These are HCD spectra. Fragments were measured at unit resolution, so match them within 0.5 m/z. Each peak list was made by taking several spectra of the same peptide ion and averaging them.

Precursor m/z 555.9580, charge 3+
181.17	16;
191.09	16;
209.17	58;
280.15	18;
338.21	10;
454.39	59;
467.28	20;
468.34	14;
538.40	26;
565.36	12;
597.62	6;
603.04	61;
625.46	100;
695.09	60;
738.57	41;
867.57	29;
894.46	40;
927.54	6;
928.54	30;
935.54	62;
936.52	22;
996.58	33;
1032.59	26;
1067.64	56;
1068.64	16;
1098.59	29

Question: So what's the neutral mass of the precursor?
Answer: Neutral mass: 1664.852 Da; formula: (m/z − 1.00728) × 3.

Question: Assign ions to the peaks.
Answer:
- 454.39: y4
- 597.62: b11-H2O 2+
- 603.04: y11 2+
- 625.46: y6
- 695.09: y13 2+
- 738.57: y7
- 867.57: y8
- 928.54: b8
- 996.58: y9
- 1067.64: y10
- 1068.64: y10 iso1
- 1098.59: b10

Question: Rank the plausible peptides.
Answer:
1. NYIAHAEELGNPIPK	99%

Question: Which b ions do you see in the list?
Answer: b8 and b10.

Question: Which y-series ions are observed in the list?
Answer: y4, y6, y7, y8, y9, y10, y11 and y13.